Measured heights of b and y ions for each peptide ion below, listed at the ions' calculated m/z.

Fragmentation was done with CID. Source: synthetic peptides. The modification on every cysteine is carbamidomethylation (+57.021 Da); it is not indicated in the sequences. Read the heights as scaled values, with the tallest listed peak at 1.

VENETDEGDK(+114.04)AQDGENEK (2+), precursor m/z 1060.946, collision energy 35
343.161:0.060 [b3] 390.198:0.140 [y3] 472.204:0.070 [b4] 519.241:0.030 [y4]
566.765:0.010 [y9^2] 573.251:0.040 [b5] 576.262:1.000 [y5] 652.789:0.060 [y11^2]
688.278:0.250 [b6] 691.289:0.610 [y6] 717.311:0.060 [y12^2] 774.824:0.050 [y13^2]
801.829:0.190 [b14^2] 817.321:0.220 [b7] 819.348:0.340 [y7] 825.348:0.090 [y14^2]
874.342:0.080 [b8] 889.869:0.100 [y15^2] 890.385:0.970 [y8] 923.372:0.030 [b16^2]
946.891:0.480 [y16^2] 987.893:0.080 [b17^2] 989.369:0.440 [b9] 1011.412:0.070 [y17^2]
1132.523:0.750 [y9] 1231.507:0.360 [b10] 1247.550:0.160 [y10] 1302.544:0.270 [b11]
1304.571:0.850 [y11] 1430.603:0.260 [b12] 1433.614:0.560 [y12] 1545.630:0.550 [b13]
1548.641:0.330 [y13] 1602.651:0.030 [b14] 1649.688:0.210 [y14] 1731.694:0.120 [b15]
1778.731:0.040 [y15] 1845.737:0.060 [b16] 1974.780:0.020 [b17]

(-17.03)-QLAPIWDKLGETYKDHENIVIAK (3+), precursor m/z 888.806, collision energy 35
331.234:0.065 [y3] 393.213:0.075 [b4] 393.740:0.022 [y7^2] 430.302:0.075 [y4]
462.269:0.054 [y8^2] 468.253:0.011 [b8^2] 506.297:0.151 [b5] 519.783:0.075 [y9^2]
543.386:0.043 [y5] 583.830:0.054 [y10^2] 617.827:0.022 [b11^2] 657.429:0.097 [y6]
665.362:0.086 [y11^2] 668.351:0.086 [b12^2] 692.377:0.151 [b6] 715.886:0.247 [y12^2]
749.882:0.022 [b13^2] 780.407:0.065 [y13^2] 786.472:0.107 [y7] 807.404:0.097 [b7]
808.918:0.226 [y14^2] 813.930:0.258 [b14^2] 865.460:0.258 [y15^2] 871.443:0.387 [b15^2]
923.531:0.247 [y8] 929.507:0.462 [y16^2] 935.499:0.054 [b8] 939.973:0.097 [b16^2]
987.021:0.451 [y17^2] 1004.494:0.161 [b17^2] 1038.558:0.269 [y9] 1048.583:0.086 [b9]
1061.516:0.086 [b18^2] 1080.060:1.000 [y18^2] 1105.604:0.043 [b10] 1118.058:0.204 [b19^2]
1136.602:0.140 [y19^2] 1166.653:0.097 [y10] 1167.592:0.505 [b20^2] 1185.129:0.247 [y20^2]
1220.647:0.022 [y21^2] 1224.134:0.451 [b21^2] 1234.647:0.075 [b11] 1259.652:0.312 [b22^2]
1329.716:0.011 [y11] 1335.694:0.022 [b12] 1430.764:0.022 [y12] 1498.758:0.011 [b13]
1616.828:0.011 [y14] 1626.853:0.022 [b14] 1741.880:0.011 [b15]

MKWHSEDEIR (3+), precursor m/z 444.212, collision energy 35
175.119:0.040 [y1] 260.143:0.070 [b2] 288.203:0.320 [y2] 292.144:0.050 [b4^2]
331.161:0.060 [y5^2] 335.660:0.050 [b5^2] 374.677:0.040 [y6^2] 400.181:0.170 [b6^2]
417.246:0.160 [y3] 457.695:0.070 [b7^2] 522.216:0.240 [b8^2] 532.273:0.200 [y4]
536.246:1.000 [y8^2] 578.758:0.030 [b9^2] 583.281:0.100 [b4] 600.294:0.830 [y9^2]
661.315:0.080 [y5] 748.347:0.220 [y6] 885.406:0.040 [y7]

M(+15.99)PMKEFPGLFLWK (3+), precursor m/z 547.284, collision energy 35
245.095:0.095 [b2] 252.619:0.024 [b4^2] 297.176:0.071 [y4^2] 317.140:0.095 [b5^2]
333.192:0.143 [y2] 353.718:0.071 [y5^2] 376.136:0.214 [b3] 382.229:0.119 [y6^2]
390.675:0.262 [b6^2] 430.755:1.000 [y7^2] 439.201:0.262 [b7^2] 446.276:0.286 [y3]
467.712:0.143 [b8^2] 504.231:0.595 [b4] 524.254:0.619 [b9^2] 568.811:0.048 [y9^2]
593.345:0.500 [y4] 597.788:0.119 [b10^2] 633.273:0.333 [b5] 654.330:0.143 [b11^2]
698.378:0.167 [y11^2] 706.429:0.476 [y5] 746.905:0.262 [y12^2] 747.370:0.428 [b12^2]
763.450:0.500 [y6] 780.342:0.405 [b6] 860.503:0.452 [y7] 877.395:0.024 [b7]
1007.571:0.048 [y8]

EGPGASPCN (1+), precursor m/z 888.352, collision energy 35
293.091:0.070 [y2] 390.144:1.000 [y3] 477.176:0.280 [y4] 499.215:0.090 [b6]
548.213:0.020 [y5] 702.288:0.590 [y7] 756.298:0.140 [b8] 759.309:0.020 [y8]

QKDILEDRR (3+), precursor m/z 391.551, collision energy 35
129.084:0.056 [b2^2] 166.114:0.778 [y2^2] 175.119:0.222 [y1] 223.627:1.000 [y3^2]
288.148:0.056 [y4^2] 331.220:0.056 [y2] 344.690:0.222 [y5^2] 372.188:0.111 [b3]
401.233:0.556 [y6^2] 458.746:0.556 [y7^2] 522.793:0.056 [y8^2]

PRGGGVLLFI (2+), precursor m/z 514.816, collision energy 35
254.161:0.010 [b2] 279.170:0.460 [y2] 319.193:0.030 [b7^2] 375.735:0.350 [b8^2]
392.254:0.140 [y3] 449.269:0.980 [b9^2] 505.338:0.020 [y4] 524.294:0.060 [b6]
637.378:0.250 [b7] 750.462:1.000 [b8] 897.531:0.110 [b9]

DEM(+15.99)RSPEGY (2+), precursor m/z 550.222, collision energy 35
182.081:0.190 [y1] 239.103:0.500 [y2] 245.077:0.110 [b2] 366.653:0.040 [b6^2]
368.145:0.020 [y3] 392.112:0.070 [b3] 428.187:0.090 [y7^2] 431.174:0.270 [b7^2]
459.685:0.450 [b8^2] 465.198:0.610 [y4] 492.708:0.060 [y8^2] 635.245:0.660 [b5]
708.331:0.170 [y6] 732.298:0.030 [b6] 855.367:0.240 [y7] 861.341:1.000 [b7]
918.362:0.330 [b8]

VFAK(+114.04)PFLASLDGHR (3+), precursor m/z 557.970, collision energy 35
175.119:0.020 [y1] 185.103:0.020 [y3^2] 242.617:0.010 [y4^2] 247.144:0.170 [b2]
299.159:0.020 [y5^2] 312.178:0.020 [y2] 318.181:0.050 [b3] 342.675:0.080 [y6^2]
369.199:0.160 [y3] 378.193:0.070 [y7^2] 402.724:0.010 [b6^2] 434.735:0.040 [y8^2]
459.266:0.040 [b7^2] 484.226:0.260 [y4] 494.784:0.050 [b8^2] 508.270:0.030 [y9^2]
538.300:0.080 [b9^2] 594.842:0.010 [b10^2] 597.310:0.110 [y5] 652.356:0.030 [b11^2]
657.372:0.030 [b5] 677.865:0.260 [y11^2] 684.342:0.240 [y6] 713.383:1.000 [y12^2]
749.396:0.020 [b13^2] 755.379:0.150 [y7] 786.918:0.170 [y13^2] 804.440:0.030 [b6]
868.464:0.050 [y8] 917.524:0.050 [b7] 988.561:0.020 [b8] 1112.585:0.120 [y10]

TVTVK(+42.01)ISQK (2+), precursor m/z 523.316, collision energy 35
201.123:0.220 [b2] 275.171:0.040 [y2] 302.171:0.060 [b3] 362.203:0.240 [y3]
401.239:0.030 [b4] 423.258:0.440 [y7^2] 475.287:0.130 [y4] 571.345:0.050 [b5]
645.393:0.240 [y5] 684.429:0.130 [b6] 744.461:0.140 [y6] 771.461:0.040 [b7]
845.509:1.000 [y7] 899.520:0.080 [b8]

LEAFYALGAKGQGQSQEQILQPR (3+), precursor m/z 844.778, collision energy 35
272.172:0.220 [y2] 314.171:0.020 [b3] 400.230:0.240 [y3] 461.239:0.020 [b4]
513.314:0.190 [y4] 532.792:0.010 [b10^2] 549.799:0.020 [y9^2] 613.828:0.020 [y10^2]
624.303:0.040 [b5] 625.332:0.020 [b12^2] 626.398:0.100 [y5] 642.339:0.030 [y11^2]
695.340:0.090 [b6] 706.368:0.010 [y12^2] 717.872:0.050 [b14^2] 734.879:0.080 [y13^2]
754.457:0.100 [y6] 761.388:0.030 [b15^2] 798.926:0.070 [y14^2] 808.424:0.170 [b7]
825.418:0.100 [b16^2] 834.445:0.110 [y15^2] 862.956:0.410 [y16^2] 865.445:0.040 [b8]
883.500:0.100 [y7] 889.939:0.050 [b17^2] 919.498:0.180 [y17^2] 936.483:0.060 [b9]
953.968:0.150 [b18^2] 955.016:0.300 [y18^2] 1010.510:0.330 [b19^2] 1011.558:0.150 [y8]
1036.548:0.220 [y19^2] 1064.578:0.050 [b10] 1067.052:0.550 [b20^2] 1098.590:0.070 [y9]
1110.082:0.100 [y20^2] 1131.082:1.000 [b21^2] 1145.601:0.190 [y21^2] 1249.658:0.060 [b12]
1283.670:0.020 [y11] 1306.679:0.010 [b13] 1434.738:0.030 [b14] 1521.770:0.010 [b15]